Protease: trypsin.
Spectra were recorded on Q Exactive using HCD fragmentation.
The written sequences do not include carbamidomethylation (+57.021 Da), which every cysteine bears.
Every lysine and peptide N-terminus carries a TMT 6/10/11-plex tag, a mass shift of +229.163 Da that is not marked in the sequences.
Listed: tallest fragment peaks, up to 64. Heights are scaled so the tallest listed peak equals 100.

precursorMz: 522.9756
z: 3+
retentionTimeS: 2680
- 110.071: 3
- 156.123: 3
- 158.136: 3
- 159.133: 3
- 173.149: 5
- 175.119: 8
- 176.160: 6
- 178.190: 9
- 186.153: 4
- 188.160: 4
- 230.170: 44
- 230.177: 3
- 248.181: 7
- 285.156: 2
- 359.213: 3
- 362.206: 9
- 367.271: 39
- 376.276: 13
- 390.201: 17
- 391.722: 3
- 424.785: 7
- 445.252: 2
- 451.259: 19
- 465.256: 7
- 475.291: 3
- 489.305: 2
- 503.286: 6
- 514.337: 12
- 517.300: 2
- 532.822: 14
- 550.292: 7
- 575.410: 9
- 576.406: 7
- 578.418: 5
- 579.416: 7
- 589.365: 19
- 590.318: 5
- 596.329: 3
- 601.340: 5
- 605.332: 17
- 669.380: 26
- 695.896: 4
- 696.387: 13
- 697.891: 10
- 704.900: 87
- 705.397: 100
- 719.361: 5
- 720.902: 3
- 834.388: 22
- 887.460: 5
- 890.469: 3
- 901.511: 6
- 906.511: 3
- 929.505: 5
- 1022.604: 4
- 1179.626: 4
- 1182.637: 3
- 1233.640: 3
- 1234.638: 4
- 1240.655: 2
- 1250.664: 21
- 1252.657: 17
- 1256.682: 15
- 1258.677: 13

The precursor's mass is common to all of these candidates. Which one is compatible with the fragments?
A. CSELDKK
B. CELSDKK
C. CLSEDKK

Selected: C, CLSEDKK. Matched b and y fragment ions: 8 for A, 8 for B and 12 for C.

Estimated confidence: 0.99
What each peak is: 376.276: y1; 367.271: y2^2; 424.785: y3^2; 489.305: y4^2; 532.822: y5^2; 589.365: y6^2; 390.201: b1; 503.286: b2; 590.318: b3; 719.361: b4; 834.388: b5; 596.329: b6^2; 362.206: a1; 475.291: a2; 517.300: precursor-NH3^3; 230.170: tag ion